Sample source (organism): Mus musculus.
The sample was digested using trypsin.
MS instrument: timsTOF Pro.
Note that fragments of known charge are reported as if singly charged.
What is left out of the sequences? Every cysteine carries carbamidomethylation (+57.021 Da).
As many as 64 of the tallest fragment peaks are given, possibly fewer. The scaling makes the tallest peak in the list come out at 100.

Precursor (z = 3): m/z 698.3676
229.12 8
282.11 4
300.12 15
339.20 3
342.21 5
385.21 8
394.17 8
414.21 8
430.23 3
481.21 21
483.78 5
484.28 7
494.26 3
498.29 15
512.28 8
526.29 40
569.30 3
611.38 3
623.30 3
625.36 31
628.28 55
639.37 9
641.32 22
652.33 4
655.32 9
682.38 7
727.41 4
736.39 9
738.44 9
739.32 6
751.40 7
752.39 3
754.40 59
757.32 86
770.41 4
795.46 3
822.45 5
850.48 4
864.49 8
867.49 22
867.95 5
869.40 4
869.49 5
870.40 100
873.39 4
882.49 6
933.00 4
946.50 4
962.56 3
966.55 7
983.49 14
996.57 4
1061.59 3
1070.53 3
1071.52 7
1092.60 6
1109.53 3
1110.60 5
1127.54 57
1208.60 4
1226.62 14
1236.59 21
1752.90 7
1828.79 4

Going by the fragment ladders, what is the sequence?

For the precursor at m/z 698.3676 in charge state 3+, the neutral mass is 2092.081 Da.

Starting from water plus a proton (19.018), the y series reads from the C-terminus:
y? 394.17: +375.15 = a gap, left open
y? 481.21: +87.04 = S
y? 628.28: +147.07 = F
y? 757.32: +129.04 = E
y? 870.40: +113.08 = L/I
y? 983.49: +113.09 = L/I
y? 1070.53: +87.04 = S
y? 1127.54: +57.01 = G
y? 1226.62: +99.08 = V
The whole peptide (MH+) lies 866.47 above the last y ion, matching a gap, left open

b series, reading in from the N-terminus, initial value a proton (1.007):
b2 229.12: +228.11 = a gap consistent with D + L/I, or E + V, or M + P
b3 342.21: +113.09 = L/I
b5 526.29: +184.08 = a gap consistent with P + S
b6 641.32: +115.03 = D
b7 754.40: +113.08 = L/I
b8 867.49: +113.09 = L/I
b9 966.55: +99.06 = V
b11 1110.60: +144.05 = a gap consistent with G + S

That gives [gap 228.11]L[gap 184.08]DLLVGSLLEFS[gap 375.15]; these steps do not settle the rest. L stands for leucine or isoleucine, which have the same mass.

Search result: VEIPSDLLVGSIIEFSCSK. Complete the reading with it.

Gap 228.11 -> VE (228.111)
Gap 184.08 -> PS (184.085)
Gap 375.15 -> C[Carbamidomethyl]SK (375.158)
The peptide's calculated mass is 2092.076 Da.

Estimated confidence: 99%
Labelled peaks:
- b2, 229.12
- int PSD-H2O, 282.11
- int PSD, 300.12
- b3, 342.21
- y3, 394.17
- y4, 481.21
- a5, 498.29
- b5, 526.29
- b6-H2O, 623.30
- int PSDLLV, 625.36
- y5, 628.28
- b6, 641.32
- b7-H2O, 736.39
- y6-H2O, 739.32
- b7, 754.40
- y6, 757.32
- b8, 867.49
- y16-NH3++, 867.95
- y7, 870.40
- y17++, 933.00
- b9, 966.55
- y8, 983.49
- y9, 1070.53
- b11-H2O, 1092.60
- y10-H2O, 1109.53
- b11, 1110.60
- y10, 1127.54
- y11-H2O, 1208.60
- y11, 1226.62